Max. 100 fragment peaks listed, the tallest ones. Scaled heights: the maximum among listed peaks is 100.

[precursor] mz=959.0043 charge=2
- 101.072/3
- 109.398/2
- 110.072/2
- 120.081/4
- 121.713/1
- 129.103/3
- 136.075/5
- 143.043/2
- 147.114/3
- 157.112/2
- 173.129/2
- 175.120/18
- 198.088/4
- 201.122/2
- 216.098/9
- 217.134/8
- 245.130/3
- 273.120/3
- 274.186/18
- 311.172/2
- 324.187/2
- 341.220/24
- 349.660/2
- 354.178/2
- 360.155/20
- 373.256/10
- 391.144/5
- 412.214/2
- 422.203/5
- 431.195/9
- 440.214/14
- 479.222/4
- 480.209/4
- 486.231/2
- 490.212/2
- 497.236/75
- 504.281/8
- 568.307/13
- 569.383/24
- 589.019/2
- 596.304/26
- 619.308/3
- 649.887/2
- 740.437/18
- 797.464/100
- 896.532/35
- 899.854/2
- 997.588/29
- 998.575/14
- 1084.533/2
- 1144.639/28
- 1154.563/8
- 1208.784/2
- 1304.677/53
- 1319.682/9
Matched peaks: 797.464 is y8 | 497.236 is b5-17 | 1304.677 is y12 | 896.532 is y9 | 997.588 is y10 | 1144.639 is y11 | 596.304 is b6-17 | 569.383 is y5 | 175.120 is y1 | 274.186 is y2 | 740.437 is y7 | 440.214 is b4-17 | 373.256 is y3 | 216.098 is internal SQ | 120.081 is imm F | 198.088 is internal SQ-18 | 273.120 is internal SQG | 101.072 is a1 | 201.122 is internal IS | 311.172 is b3-18 | 173.129 is internal IS-28
Best hit: QISQGVC[Carbamidomethyl]FTVGGNPVVVR
Confidence: very strong, 98%
Other possibilities: n/a
Calculated mass: 1915.9938 Da | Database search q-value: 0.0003 | Protein: 3-methylcrotonyl-CoA carboxylase, putative (Tb08.10K10.840, Q57YQ4) | Organism: Trypanosoma brucei | Precursor neutral mass: 1915.994 Da | Order taken from the database: Q1-V6, G12-N13, P14-V15

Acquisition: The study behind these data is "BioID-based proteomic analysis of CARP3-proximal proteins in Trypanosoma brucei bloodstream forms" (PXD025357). Taxonomy: Trypanosoma brucei. Digestion of the proteins employed trypsin. Instrument: Q Exactive. Fragment m/z values are singly charged equivalents where a charge could be assigned, and as recorded otherwise.